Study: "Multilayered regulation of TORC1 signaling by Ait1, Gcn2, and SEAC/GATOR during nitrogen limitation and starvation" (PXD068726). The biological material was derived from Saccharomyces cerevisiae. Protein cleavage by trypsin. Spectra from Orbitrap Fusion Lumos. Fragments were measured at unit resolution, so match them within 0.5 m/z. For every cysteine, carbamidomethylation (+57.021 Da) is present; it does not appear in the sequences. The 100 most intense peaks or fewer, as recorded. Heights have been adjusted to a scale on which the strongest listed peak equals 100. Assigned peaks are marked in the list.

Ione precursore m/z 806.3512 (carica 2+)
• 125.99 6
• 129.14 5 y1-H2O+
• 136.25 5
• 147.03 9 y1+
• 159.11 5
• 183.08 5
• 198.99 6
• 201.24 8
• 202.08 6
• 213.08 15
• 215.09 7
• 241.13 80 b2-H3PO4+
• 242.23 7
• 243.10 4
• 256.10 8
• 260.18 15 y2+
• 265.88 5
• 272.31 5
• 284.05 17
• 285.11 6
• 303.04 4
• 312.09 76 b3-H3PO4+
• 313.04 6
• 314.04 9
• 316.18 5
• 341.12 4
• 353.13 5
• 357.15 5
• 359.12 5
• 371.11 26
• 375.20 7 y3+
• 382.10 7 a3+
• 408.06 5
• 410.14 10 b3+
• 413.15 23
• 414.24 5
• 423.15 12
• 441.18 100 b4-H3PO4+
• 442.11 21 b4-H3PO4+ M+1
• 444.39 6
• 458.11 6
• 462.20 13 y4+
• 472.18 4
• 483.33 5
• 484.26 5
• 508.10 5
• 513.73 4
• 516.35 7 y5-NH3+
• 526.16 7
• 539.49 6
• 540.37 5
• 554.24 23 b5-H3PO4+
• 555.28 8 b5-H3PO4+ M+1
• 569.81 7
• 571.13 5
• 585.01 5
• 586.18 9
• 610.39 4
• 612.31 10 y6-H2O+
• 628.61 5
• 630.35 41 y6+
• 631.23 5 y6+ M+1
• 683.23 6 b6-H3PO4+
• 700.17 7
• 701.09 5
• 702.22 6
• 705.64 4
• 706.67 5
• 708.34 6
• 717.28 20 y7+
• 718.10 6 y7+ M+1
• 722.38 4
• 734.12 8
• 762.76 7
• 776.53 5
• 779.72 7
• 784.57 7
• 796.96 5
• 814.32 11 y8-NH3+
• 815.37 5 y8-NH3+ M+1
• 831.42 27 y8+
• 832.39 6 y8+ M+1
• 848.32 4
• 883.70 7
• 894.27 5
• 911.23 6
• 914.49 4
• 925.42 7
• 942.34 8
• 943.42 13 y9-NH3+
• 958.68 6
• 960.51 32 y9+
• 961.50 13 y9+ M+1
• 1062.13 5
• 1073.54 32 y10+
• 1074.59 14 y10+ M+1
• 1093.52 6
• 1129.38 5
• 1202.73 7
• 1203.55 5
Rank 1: [+42.0106]-T[+79.9663]DAEIENSPASDLK
Probability correct: 99%
Elemental formula: C63H103N16O31P | Monoisotopic mass: 1610.6713 Da | Precursor mass error: +10.3 ppm | Cleavages seen: 10 of 13 | Neutral mass: 1610.688 Da | Order not shown by the fragments: T1-A3, P9-A10